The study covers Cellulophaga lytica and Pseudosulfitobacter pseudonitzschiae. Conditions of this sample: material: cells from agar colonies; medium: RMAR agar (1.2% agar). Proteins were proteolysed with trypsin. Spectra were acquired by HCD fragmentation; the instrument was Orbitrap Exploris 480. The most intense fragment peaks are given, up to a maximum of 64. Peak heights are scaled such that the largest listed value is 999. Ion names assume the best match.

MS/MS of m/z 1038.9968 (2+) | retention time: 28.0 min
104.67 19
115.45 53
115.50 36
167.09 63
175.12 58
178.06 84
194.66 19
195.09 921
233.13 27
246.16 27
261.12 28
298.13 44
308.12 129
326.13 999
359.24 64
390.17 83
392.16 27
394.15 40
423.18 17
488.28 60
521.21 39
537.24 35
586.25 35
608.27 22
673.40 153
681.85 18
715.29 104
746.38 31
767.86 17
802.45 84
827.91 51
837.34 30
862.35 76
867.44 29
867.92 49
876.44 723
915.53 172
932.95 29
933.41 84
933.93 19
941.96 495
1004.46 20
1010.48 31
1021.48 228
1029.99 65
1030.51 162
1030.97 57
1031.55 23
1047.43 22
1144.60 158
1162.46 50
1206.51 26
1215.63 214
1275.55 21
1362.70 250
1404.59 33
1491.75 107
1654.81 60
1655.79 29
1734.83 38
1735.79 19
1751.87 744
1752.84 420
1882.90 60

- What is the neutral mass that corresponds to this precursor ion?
  The m/z less the proton mass (1.00728), all multiplied by 2, is 2075.979 Da.

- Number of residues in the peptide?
  Its length is 18 residues.

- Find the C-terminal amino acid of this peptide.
  Residue: arginine (R).

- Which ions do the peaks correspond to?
  a2 (167.09), y1 (175.12), b2 (195.09), int. PY-CO (233.13), y2 (246.16), int. PY (261.12), a3 (298.13), b3-H2O (308.12), b3 (326.13), y3 (359.24), int. PYE (390.17), int. MPY (392.16), b4 (423.18), y4 (488.28), int. MPYE (521.21), int. PYEF (537.24), b5 (586.25), int. PYEFA (608.27), y6 (673.40), y12++ (681.85), b6 (715.29), y13++ (746.38), y7 (802.45), y14++ (827.91), b7 (862.35), y15-H2O++ (867.44), y15-NH3++ (867.92), y15++ (876.44), y8 (915.53), y16-H2O++ (932.95), y16++ (941.96), y17++ (1010.48), prec-H2O++ (1029.99), b9 (1047.43), y10 (1144.60), b10 (1162.46), y11 (1215.63), b11 (1275.55), y12 (1362.70), b12 (1404.59), y13 (1491.75), y14 (1654.81), y15-NH3 (1734.83), y15 (1751.87), y16 (1882.90)

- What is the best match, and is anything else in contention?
  GHMPYEFANDIEGKELAR
How sure: near certain, 99%
Competing matches: none

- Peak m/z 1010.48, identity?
  m/z 1010.48: y17++, the last 17 residues (HMPYEFANDIEGKELAR), charge 2+.

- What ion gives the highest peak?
  The annotation at m/z 326.13 is b3, which stands for the first 3 residues (GHM), charge 1+.

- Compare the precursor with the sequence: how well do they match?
  The calculated m/z equals 1038.9940; accordingly, the error equals +2.7 ppm.